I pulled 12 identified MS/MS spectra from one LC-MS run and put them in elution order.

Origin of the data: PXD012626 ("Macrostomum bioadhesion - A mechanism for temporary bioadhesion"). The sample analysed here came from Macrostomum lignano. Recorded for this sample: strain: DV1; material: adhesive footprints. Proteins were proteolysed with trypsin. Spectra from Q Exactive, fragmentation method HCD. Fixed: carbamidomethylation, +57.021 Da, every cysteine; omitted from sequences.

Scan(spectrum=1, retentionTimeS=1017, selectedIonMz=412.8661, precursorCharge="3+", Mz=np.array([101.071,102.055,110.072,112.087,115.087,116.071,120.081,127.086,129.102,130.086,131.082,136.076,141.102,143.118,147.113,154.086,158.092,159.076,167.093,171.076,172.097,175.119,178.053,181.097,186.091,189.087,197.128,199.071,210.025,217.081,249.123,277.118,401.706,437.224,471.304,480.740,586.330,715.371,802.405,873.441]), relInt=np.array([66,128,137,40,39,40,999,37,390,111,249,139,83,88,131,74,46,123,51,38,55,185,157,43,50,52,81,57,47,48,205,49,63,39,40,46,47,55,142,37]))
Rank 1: FESASEDRPAK, probability 0.99
Calculated mass: 1235.5782 Da | Error: -1.4 ppm
Peaks accounted for: {"102.055": "E immonium", "112.087": "R-17 immonium", "120.081": "F immonium", "129.102": "y1-18", "130.086": "y1-17", "131.082": "int SA-28", "147.113": "y1", "159.076": "int SA", "189.087": "int ES-28", "199.071": "int ES-18", "217.081": "int ES", "249.123": "a2", "277.118": "b2", "401.706": "y7(2+)", "437.224": "y8(2+)", "471.304": "y4", "480.740": "y9(2+)", "586.330": "y5", "715.371": "y6", "802.405": "y7", "873.441": "y8"}

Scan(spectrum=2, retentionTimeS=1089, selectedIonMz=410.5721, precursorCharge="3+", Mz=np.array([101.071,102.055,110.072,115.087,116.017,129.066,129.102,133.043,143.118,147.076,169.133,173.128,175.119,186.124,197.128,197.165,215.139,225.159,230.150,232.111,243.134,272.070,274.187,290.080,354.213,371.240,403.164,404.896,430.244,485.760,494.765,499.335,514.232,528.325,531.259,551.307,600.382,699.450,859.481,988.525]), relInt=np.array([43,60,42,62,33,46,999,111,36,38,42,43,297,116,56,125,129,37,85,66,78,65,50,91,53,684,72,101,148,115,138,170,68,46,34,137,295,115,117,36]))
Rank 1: KIECVTKPVR, probability 0.99
Calculated mass: 1228.6962 Da | Error: -1.4 ppm
Peaks accounted for: {"102.055": "E immonium", "133.043": "C(cam) immonium", "169.133": "int PV-28", "175.119": "y1", "186.124": "y3(2+)", "197.128": "int PV", "215.139": "int IE-28", "225.159": "b2-17", "230.150": "int TK", "243.134": "int IE", "272.070": "int EC-18", "274.187": "y2", "290.080": "int EC", "354.213": "y3-17", "371.240": "y3", "403.164": "int IEC", "404.896": "parent-17(3+)", "485.760": "y8-18(2+)", "494.765": "y8(2+)", "499.335": "y4", "514.232": "b4-17", "531.259": "b4", "551.307": "y9(2+)", "600.382": "y5", "699.450": "y6", "988.525": "y8"}

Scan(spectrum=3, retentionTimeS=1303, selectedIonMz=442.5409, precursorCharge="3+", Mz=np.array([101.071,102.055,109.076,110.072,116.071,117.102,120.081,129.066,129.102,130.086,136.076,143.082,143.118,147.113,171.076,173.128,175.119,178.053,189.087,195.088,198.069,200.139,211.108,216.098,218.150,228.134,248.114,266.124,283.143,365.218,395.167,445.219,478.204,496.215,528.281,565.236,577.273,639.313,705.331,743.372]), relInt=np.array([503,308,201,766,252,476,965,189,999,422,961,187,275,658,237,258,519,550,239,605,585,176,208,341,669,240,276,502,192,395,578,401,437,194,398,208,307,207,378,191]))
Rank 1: HGAETSSQYFAK, probability 0.99
Calculated mass: 1324.6048 Da | Error: -2.9 ppm
Peaks accounted for: {"101.071": "Q immonium", "102.055": "E immonium", "110.072": "H immonium", "120.081": "F immonium", "129.066": "int GA", "129.102": "y1-18", "130.086": "y1-17", "136.076": "Y immonium", "147.113": "y1", "171.076": "int TS-18", "189.087": "int TS", "195.088": "b2", "200.139": "y2-18", "216.098": "int SQ", "218.150": "y2", "248.114": "b3-18", "266.124": "b3", "365.218": "y3", "395.167": "b4", "478.204": "b5-18", "496.215": "b5", "528.281": "y4", "565.236": "b6-18", "639.313": "y5-17", "743.372": "y6"}

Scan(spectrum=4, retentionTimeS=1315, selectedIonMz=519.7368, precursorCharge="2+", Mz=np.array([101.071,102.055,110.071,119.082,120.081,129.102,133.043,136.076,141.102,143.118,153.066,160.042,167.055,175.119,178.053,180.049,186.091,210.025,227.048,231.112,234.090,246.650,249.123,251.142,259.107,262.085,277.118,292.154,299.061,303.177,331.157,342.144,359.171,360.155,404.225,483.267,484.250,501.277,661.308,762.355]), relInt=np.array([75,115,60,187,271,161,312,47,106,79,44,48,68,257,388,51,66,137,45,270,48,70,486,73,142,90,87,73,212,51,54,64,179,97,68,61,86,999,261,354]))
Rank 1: EFTCPTQR, probability 0.99
Calculated mass: 1037.4600 Da | Error: -0.9 ppm
Peaks accounted for: {"101.071": "Q immonium", "102.055": "a1", "120.081": "F immonium", "133.043": "C(cam) immonium", "175.119": "y1", "234.090": "int TC-28", "249.123": "a2", "251.142": "y4(2+)", "259.107": "b2-18", "262.085": "int TC", "277.118": "b2", "303.177": "y2", "331.157": "y5(2+)", "360.155": "b3-18", "404.225": "y3", "483.267": "y4-18", "484.250": "y4-17", "501.277": "y4", "661.308": "y5", "762.355": "y6"}

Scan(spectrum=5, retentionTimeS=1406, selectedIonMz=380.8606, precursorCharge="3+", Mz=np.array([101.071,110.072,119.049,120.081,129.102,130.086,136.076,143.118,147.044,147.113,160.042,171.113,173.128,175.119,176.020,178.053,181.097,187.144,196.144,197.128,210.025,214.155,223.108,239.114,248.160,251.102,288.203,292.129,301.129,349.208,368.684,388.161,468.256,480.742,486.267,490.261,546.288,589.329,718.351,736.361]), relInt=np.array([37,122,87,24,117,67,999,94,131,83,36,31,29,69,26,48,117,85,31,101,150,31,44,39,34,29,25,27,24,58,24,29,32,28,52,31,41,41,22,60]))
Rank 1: YQLSYHTTK, probability 0.99
Calculated mass: 1139.5611 Da | Error: -1.0 ppm
Peaks accounted for: {"101.071": "Q immonium", "110.072": "H immonium", "129.102": "y1-18", "130.086": "y1-17", "136.076": "Y immonium", "147.113": "y1", "223.108": "int SY-28", "239.114": "int HT", "248.160": "y2", "251.102": "int SY", "292.129": "b2", "301.129": "int YH", "349.208": "y3", "368.684": "y6(2+)", "388.161": "int SYH", "468.256": "y4-18", "480.742": "y8-17(2+)", "486.267": "y4", "718.351": "y6-18", "736.361": "y6"}

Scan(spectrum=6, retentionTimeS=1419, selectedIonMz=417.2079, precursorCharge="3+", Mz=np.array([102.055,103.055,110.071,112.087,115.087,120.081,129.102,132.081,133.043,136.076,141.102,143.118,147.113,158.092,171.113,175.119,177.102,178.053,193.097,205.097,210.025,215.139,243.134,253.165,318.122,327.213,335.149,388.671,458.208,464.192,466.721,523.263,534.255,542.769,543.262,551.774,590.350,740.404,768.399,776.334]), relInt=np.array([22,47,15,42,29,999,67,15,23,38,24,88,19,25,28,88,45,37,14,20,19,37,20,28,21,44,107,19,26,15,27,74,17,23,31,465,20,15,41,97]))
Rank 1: FGIRPNTECR, probability 0.99
Calculated mass: 1248.6033 Da | Error: -1.2 ppm
Peaks accounted for: {"102.055": "E immonium", "112.087": "R-17 immonium", "120.081": "F immonium", "133.043": "C(cam) immonium", "143.118": "int GI-28", "158.092": "y1-17", "171.113": "int GI", "175.119": "y1", "177.102": "a2", "205.097": "b2", "318.122": "y2-17", "327.213": "int GIR", "335.149": "y2", "388.671": "y6(2+)", "458.208": "y7-17(2+)", "464.192": "y3", "466.721": "y7(2+)", "523.263": "y8(2+)", "542.769": "y9-18(2+)", "543.262": "y9-17(2+)", "551.774": "y9(2+)", "776.334": "y6"}

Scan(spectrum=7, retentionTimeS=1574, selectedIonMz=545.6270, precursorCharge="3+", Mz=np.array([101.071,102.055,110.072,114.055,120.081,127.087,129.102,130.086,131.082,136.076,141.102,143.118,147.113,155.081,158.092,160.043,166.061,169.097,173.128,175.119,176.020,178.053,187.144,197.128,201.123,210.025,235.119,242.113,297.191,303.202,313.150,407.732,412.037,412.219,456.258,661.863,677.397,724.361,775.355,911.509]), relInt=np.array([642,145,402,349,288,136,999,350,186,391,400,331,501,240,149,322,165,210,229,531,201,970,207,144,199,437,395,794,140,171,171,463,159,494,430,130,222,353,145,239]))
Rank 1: (ac)-AQAPAKDPHQFVGVK, probability 0.99
Calculated mass: 1633.8576 Da | Error: +0.9 ppm
Peaks accounted for: {"101.071": "Q immonium", "110.072": "H immonium", "114.055": "b1", "120.081": "F immonium", "129.102": "y1-18", "130.086": "y1-17", "147.113": "y1", "242.113": "b2", "297.191": "int PAK", "303.202": "y3", "313.150": "b3", "407.732": "y7(2+)", "412.219": "int PAKD", "456.258": "y8(2+)", "661.863": "y12(2+)", "677.397": "y6", "724.361": "b7", "911.509": "y8"}

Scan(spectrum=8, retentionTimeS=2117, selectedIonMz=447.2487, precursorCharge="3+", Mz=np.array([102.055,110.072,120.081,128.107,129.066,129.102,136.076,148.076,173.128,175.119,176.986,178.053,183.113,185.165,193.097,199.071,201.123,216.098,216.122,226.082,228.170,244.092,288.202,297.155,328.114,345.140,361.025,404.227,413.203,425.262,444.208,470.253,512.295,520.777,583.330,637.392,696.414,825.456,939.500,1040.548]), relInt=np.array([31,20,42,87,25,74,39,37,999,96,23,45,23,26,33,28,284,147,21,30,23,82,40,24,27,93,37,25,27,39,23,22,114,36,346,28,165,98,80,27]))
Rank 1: SLVTNEIASHLR, probability 0.99
Calculated mass: 1338.7256 Da | Error: -1.0 ppm
Peaks accounted for: {"102.055": "E immonium", "110.072": "H immonium", "173.128": "a2", "175.119": "y1", "183.113": "b2-18", "201.123": "b2", "216.098": "int TN", "226.082": "int NE-18", "244.092": "int NE", "288.202": "y2", "345.140": "int TNE", "404.227": "y7-18(2+)", "425.262": "y3", "444.208": "int VTNE", "470.253": "y8(2+)", "512.295": "y4", "520.777": "y9(2+)", "583.330": "y5", "696.414": "y6", "825.456": "y7", "939.500": "y8", "1040.548": "y9"}

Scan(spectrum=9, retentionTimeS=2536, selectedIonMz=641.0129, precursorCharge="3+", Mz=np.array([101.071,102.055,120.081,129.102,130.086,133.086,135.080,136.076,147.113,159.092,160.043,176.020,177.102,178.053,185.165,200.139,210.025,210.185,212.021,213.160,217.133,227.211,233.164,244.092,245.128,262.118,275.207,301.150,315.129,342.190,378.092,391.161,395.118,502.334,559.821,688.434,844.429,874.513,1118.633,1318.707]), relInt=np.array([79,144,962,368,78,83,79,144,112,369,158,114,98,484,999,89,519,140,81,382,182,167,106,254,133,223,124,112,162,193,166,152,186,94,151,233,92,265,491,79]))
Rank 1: VLFNEAEPFWSVNIKK, probability 0.99
Calculated mass: 1920.0145 Da | Error: +1.2 ppm
Peaks accounted for: {"102.055": "E immonium", "120.081": "F immonium", "129.102": "y1-18", "130.086": "y1-17", "147.113": "y1", "159.092": "W immonium", "185.165": "a2", "213.160": "b2", "217.133": "int PF-28", "244.092": "int NE", "245.128": "int PF", "262.118": "int FN", "275.207": "y2", "301.150": "int SVN", "315.129": "int NEA", "391.161": "int FNE", "502.334": "y4", "559.821": "y9(2+)", "688.434": "y6", "874.513": "y7", "1118.633": "y9", "1318.707": "y11"}

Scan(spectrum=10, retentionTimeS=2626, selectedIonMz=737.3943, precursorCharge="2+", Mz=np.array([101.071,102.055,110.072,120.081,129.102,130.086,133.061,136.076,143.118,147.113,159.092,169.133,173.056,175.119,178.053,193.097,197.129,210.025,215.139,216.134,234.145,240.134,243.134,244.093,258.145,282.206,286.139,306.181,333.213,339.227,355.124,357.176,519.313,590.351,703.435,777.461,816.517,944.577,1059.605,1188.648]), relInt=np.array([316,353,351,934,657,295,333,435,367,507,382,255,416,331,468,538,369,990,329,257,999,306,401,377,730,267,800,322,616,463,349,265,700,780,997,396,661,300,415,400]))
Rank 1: DGLEDQLLASVVSK, probability 0.99
Calculated mass: 1472.7722 Da | Error: +1.2 ppm
Peaks accounted for: {"101.071": "Q immonium", "102.055": "E immonium", "129.102": "y1-18", "130.086": "y1-17", "147.113": "y1", "173.056": "b2", "215.139": "int LE-28", "216.134": "y2-18", "234.145": "y2", "243.134": "int LE", "244.093": "int DQ", "258.145": "a3", "286.139": "b3", "333.213": "y3", "357.176": "int DQL", "519.313": "y5", "590.351": "y6", "703.435": "y7", "816.517": "y8", "944.577": "y9", "1059.605": "y10", "1188.648": "y11"}

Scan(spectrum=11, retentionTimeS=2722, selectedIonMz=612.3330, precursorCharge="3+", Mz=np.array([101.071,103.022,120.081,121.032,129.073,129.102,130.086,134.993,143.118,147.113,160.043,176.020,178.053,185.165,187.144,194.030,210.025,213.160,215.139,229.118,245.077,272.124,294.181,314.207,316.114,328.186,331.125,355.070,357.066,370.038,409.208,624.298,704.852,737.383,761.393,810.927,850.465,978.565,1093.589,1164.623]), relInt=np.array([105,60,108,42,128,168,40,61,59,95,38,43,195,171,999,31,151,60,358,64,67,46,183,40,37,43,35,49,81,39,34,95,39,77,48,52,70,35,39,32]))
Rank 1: TLVLDEADKLLSQDFK, probability 0.99
Calculated mass: 1833.9724 Da | Error: +2.6 ppm | Species: Macrostomum lignano
Peaks accounted for: {"101.071": "Q immonium", "120.081": "F immonium", "129.102": "y1-18", "130.086": "y1-17", "147.113": "y1", "185.165": "int LV-28", "187.144": "a2", "213.160": "int LV", "215.139": "b2", "229.118": "int LD", "245.077": "int DE", "294.181": "y2", "314.207": "b3", "316.114": "int DEA", "328.186": "int VLD", "331.125": "int SQD", "409.208": "y3", "624.298": "y5", "704.852": "y12(2+)", "737.383": "y6", "761.393": "y13(2+)", "810.927": "y14(2+)", "850.465": "y7", "978.565": "y8", "1093.589": "y9", "1164.623": "y10"}

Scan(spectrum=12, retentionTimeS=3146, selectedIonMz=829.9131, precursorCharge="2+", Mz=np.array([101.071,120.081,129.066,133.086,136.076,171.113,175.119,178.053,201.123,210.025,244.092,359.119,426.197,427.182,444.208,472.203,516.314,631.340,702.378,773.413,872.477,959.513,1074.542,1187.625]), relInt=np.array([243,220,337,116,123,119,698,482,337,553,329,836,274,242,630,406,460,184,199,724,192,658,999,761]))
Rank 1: GADDIIDSVAADILDR, probability 0.99
Calculated mass: 1657.8159 Da | Error: -2.6 ppm
Peaks accounted for: {"101.071": "a2", "129.066": "b2", "171.113": "int VA", "175.119": "y1", "244.092": "b3", "359.119": "b4", "444.208": "a5", "472.203": "b5", "516.314": "y4", "631.340": "y5", "702.378": "y6", "773.413": "y7", "872.477": "y8", "959.513": "y9", "1074.542": "y10", "1187.625": "y11"}